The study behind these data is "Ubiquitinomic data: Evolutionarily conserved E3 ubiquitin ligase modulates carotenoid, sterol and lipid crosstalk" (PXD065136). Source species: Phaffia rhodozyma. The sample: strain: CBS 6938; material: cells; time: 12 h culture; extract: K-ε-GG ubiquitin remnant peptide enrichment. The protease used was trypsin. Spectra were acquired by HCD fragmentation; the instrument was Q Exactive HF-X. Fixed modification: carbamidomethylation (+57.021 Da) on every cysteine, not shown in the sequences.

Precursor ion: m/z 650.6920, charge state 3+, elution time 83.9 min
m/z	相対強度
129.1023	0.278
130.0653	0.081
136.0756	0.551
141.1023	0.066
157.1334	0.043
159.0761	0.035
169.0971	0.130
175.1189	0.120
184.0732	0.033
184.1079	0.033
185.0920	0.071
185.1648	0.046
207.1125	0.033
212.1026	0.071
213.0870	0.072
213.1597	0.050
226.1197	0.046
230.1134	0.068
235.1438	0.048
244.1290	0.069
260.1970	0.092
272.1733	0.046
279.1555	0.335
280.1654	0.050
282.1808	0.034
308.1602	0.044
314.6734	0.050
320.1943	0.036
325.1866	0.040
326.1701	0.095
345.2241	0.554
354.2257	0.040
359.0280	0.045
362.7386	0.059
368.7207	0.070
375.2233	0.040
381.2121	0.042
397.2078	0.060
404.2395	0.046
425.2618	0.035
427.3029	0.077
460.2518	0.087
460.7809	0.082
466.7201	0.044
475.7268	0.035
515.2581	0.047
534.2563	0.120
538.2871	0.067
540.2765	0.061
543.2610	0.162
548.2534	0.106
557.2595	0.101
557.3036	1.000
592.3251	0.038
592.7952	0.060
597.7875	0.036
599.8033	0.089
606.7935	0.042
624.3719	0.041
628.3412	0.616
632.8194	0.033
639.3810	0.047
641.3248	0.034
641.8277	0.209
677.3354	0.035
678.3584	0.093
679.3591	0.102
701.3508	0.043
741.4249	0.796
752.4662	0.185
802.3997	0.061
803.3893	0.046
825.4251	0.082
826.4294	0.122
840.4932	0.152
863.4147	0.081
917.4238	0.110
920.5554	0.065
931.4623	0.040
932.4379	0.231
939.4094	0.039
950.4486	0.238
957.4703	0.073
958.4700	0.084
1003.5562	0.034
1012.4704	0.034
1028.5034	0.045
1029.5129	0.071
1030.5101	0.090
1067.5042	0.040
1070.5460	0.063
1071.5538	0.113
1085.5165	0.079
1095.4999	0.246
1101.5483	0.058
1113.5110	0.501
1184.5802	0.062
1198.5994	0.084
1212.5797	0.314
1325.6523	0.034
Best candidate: KGLKPDIPALDTYYDKL (99%)
Modifications: none; Formula: C91H144N20O27; Error: +1.6 ppm; Share of listed intensity explained: 19%; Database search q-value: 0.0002; Order taken from the database: K1-L3, P5-D6, K16-L17
Labelled peaks: immonium Y 136.0756, b7 752.4662, b2-17 169.0971, y14(2+) 826.4294, y7 917.4238, y2 260.1970, y8 1030.5101, y10(2+) 599.8033, y10 1198.5994, b9(2+) 460.7809, b4 427.3029, y4 538.2871, b3-18(2+) 141.1023, b9 920.5554, y6 802.3997, y9 1101.5483, b6 639.3810, y5 701.3508, y3 375.2233, b6(2+) 320.1943, b8(2+) 425.2618, b3-17 282.1808
Further peaks fit a co-eluting peptide: TGLGPHGGWSYVLAPDGIR/3 at m/z 651.67, with b2 159.0761, y1 175.1189, y3 345.2241, y4 460.2518, y5 557.3036, y6 628.3412, b8 677.3354, y7 741.4249, y8 840.4932, b9 863.4147, b10 950.4486, y9 1003.5562, b11 1113.5110, b12 1212.5797